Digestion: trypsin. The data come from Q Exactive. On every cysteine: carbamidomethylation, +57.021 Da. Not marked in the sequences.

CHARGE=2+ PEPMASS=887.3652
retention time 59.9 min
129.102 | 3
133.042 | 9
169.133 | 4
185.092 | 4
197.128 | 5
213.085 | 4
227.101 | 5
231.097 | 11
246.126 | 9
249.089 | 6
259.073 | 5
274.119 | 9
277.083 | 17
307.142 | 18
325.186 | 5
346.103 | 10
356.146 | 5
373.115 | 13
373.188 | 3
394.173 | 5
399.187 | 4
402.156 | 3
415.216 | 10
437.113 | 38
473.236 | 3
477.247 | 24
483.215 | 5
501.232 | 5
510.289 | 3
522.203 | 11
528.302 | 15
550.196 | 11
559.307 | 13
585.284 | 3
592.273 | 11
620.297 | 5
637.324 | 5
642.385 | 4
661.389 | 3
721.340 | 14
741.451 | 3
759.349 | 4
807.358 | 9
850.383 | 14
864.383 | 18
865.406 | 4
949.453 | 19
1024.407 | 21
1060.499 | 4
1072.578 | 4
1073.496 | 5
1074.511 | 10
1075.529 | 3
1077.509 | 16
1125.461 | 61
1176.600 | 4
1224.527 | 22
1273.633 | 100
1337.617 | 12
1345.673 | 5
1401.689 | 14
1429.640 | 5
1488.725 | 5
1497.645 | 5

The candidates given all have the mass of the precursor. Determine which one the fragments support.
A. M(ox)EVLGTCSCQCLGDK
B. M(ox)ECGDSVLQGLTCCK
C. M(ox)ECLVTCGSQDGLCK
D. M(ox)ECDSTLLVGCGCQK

Answer: C
Matched b and y fragment ions: 3 for A, 5 for B, 13 for C and 4 for D.

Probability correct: 99%
Matched peaks:
1125.461  y10
437.113  b3
477.247  y4
1224.527  y11
1024.407  y9
307.142  y2
864.383  y8
277.083  b2
373.115  b3-64
1337.617  y12
550.196  b4
592.273  y5
522.203  a4
133.042  imm C(cam)
807.358  y7
249.089  a2
259.073  b2-18
1497.645  y13
213.085  b2-64
373.188  int CLV
129.102  y1-18